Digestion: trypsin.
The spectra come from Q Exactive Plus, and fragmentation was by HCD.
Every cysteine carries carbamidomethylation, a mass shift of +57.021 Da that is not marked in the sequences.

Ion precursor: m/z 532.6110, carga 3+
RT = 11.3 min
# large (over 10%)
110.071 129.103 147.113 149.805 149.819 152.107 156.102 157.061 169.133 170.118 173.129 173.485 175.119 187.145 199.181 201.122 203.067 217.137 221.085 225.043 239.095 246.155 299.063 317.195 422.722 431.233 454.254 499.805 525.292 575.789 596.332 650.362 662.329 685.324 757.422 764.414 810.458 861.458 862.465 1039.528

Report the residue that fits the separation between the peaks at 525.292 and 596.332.
The gap equals 71.040 and corresponds to alanine (A), which has a residue mass of 71.037.

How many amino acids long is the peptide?
Residue count: 14.

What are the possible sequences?
* LLSDQNDK[+86.0368]AAHAAR [0.90]

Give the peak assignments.
175.119	y1
246.155	y2
317.195	y3
454.254	y4
525.292	y5
596.332	y6
810.458	y7
1039.528	y9
685.324	y12^2
575.789	y10-NH3^2
199.181	a2
110.071	immonium H

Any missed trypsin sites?
Missed sites: 0.

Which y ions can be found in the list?
y1, y2, y3, y4, y5, y6, y7, y9 and y12.

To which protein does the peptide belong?
Lamin-B2 (Lmnb2, P21619), residues 269 to 282.